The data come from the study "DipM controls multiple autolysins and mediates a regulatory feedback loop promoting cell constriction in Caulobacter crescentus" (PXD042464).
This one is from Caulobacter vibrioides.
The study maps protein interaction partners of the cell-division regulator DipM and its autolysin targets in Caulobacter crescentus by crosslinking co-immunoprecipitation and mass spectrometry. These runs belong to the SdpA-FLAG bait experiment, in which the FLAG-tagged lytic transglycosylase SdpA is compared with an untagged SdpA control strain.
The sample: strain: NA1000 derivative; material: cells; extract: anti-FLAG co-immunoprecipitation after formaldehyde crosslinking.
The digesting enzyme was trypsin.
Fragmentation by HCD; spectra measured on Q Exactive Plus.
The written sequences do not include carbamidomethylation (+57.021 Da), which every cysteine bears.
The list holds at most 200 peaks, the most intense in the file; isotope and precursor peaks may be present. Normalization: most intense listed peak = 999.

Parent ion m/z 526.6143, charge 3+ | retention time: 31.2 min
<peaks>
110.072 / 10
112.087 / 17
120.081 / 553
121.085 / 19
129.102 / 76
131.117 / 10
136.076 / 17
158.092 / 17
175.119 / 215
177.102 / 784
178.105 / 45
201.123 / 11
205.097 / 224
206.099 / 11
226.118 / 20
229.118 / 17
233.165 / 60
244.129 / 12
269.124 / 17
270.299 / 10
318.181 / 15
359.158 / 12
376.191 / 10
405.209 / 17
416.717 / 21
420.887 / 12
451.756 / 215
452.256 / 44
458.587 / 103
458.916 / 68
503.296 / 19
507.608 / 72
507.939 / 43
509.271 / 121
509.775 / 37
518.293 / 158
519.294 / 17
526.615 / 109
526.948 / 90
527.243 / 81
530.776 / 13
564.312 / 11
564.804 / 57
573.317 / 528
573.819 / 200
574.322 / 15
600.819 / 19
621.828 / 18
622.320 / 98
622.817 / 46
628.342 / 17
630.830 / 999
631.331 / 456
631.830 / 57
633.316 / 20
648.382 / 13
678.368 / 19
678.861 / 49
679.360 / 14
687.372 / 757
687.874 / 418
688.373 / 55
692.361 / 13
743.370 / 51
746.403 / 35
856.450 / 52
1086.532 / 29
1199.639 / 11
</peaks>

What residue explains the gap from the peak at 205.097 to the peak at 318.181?
Gap 113.084: leucine or isoleucine (L/I), residue mass 113.084.

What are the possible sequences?
  GFIDKDRLDLTER: 99%

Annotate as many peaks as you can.
175.119 [y1]; 405.209 [y3]; 518.293 [y4]; 633.316 [y5]; 746.403 [y6]; 451.756 [y7(2+)]; 509.271 [y8(2+)]; 573.317 [y9(2+)]; 630.830 [y10(2+)]; 420.887 [y10(3+)]; 687.372 [y11(2+)]; 458.587 [y11(3+)]; 507.608 [y12(3+)]; 205.097 [b2]; 318.181 [b3]; 416.717 [b7(2+)]; 530.776 [b9(2+)]; 158.092 [y1-17]; 564.312 [y9-18(2+)]; 564.804 [y9-17(2+)]; 621.828 [y10-18(2+)]; 622.320 [y10-17(2+)]; 678.368 [y11-18(2+)]; 678.861 [y11-17(2+)]; 177.102 [a2]; 526.615 [prec(3+)]; 201.123 [internal ID-28]; 229.118 [internal ID]; 244.129 [internal DK]; 359.158 [internal DKD]; 112.087 [imm(R-17)]; 120.081 [imm(F)]; 121.085 [imm(F) iso1]; 178.105 [a2 iso1]; 206.099 [b2 iso1]; 452.256 [y7(2+) iso1]; 507.939 [y12(3+) iso1]; 509.775 [y8(2+) iso1]; 519.294 [y4 iso1]; 526.948 [prec(3+) iso1]; 573.819 [y9(2+) iso1]; 574.322 [y9(2+) iso2]; 622.817 [y10-17(2+) iso1]; 631.331 [y10(2+) iso1]; 631.830 [y10(2+) iso2]; 679.360 [y11-17(2+) iso1]; 687.874 [y11(2+) iso1]; 688.373 [y11(2+) iso2]